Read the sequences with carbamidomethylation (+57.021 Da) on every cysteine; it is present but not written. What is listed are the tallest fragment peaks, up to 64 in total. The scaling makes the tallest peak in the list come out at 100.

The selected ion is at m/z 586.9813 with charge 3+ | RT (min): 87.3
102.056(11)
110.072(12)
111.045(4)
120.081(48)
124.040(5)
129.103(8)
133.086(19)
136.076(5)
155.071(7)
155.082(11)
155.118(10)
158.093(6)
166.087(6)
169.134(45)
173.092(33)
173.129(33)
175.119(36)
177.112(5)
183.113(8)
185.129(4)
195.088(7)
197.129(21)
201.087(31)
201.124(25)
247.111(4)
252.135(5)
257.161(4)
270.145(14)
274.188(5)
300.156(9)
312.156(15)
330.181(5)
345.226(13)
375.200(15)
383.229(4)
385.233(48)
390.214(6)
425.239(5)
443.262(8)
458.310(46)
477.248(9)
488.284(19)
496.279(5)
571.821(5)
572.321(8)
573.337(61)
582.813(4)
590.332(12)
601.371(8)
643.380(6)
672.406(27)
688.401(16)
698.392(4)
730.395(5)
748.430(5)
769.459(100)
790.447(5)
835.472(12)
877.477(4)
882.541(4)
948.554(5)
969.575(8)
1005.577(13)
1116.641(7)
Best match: AEVM(ox)LGHGLFSLLAER
Est. probability: 99%
Competing matches: none in contention
Modifications: oxidation on M4 | Formula: C78H127N21O23S | Calculated mass: 1757.9134 Da | Precursor mass error: +4.9 ppm | Cleavages seen: 11 of 15 | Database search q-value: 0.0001 | Protein's organism: Homo sapiens | Precursor neutral mass: 1757.922 Da | Residues the ladder does not order: A1-E2, M4-G6, A14-E15
Peaks accounted for: 102.06 = imm E, 110.07 = imm H, 120.08 = imm F, 158.09 = y1-17, 173.09 = a2, 175.12 = y1, 201.09 = b2, 300.16 = b3, 375.20 = y3, 488.28 = y4, 496.28 = b5-64, 571.82 = y10^2+, 601.37 = y5, 688.40 = y6, 698.39 = y13-64^2+, 730.40 = y13^2+, 835.47 = y7, 948.55 = y8, 1005.58 = y9

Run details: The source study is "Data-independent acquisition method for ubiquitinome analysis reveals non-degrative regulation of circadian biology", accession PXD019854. Source organism: Homo sapiens. Sample details: strain: U2OS; material: cells; treatment: MG132 (proteasome inhibitor); dose: 10 µM; time: 4 h; medium: DMEM with 10% fetal bovine serum; extract: diGly (K-ε-GG) antibody enrichment; fraction: pool P2. Protein cleavage by trypsin. Instrument used: Q Exactive. Fragmentation used: HCD.